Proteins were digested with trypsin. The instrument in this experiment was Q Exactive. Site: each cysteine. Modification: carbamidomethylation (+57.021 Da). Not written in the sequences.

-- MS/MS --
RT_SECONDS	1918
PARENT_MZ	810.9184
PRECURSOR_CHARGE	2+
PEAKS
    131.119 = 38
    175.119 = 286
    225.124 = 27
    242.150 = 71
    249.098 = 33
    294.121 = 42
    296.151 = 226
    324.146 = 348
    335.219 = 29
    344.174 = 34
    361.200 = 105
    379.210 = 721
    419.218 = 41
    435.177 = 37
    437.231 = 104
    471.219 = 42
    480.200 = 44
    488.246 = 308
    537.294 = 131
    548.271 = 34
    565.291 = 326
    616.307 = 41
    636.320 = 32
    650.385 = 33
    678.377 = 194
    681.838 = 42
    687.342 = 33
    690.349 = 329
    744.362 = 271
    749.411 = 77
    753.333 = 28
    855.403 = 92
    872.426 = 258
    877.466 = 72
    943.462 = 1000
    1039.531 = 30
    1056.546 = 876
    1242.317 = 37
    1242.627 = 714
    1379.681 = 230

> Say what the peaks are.
y1 (175.119); y4 (488.246); y5 (616.307); y6 (687.342); y7 (744.362); y8 (872.426); y9 (943.462); y10 (1056.546); y11 (1242.627); y12 (1379.681); y12 2+ (690.349); b2 (242.150); b3 (379.210); b4 (565.291); b5 (678.377); b6 (749.411); b7 (877.466); y4-NH3 (471.219); y8-NH3 (855.403); y10-NH3 (1039.531); y12-NH3 2+ (681.838); b2-NH3 (225.124); b3-H2O (361.200); a4 (537.294); int. HW-CO (296.151); int. HW (324.146); int. HWI (437.231)

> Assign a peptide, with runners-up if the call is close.
IQHWIAQGAQPTDR - 0.99

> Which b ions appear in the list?
b2, b3, b4, b5, b6 and b7.

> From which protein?
Small ribosomal subunit protein bS16 (rpsP, Q57B65), residues 58 to 71.

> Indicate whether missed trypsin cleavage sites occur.
No missed cleavages.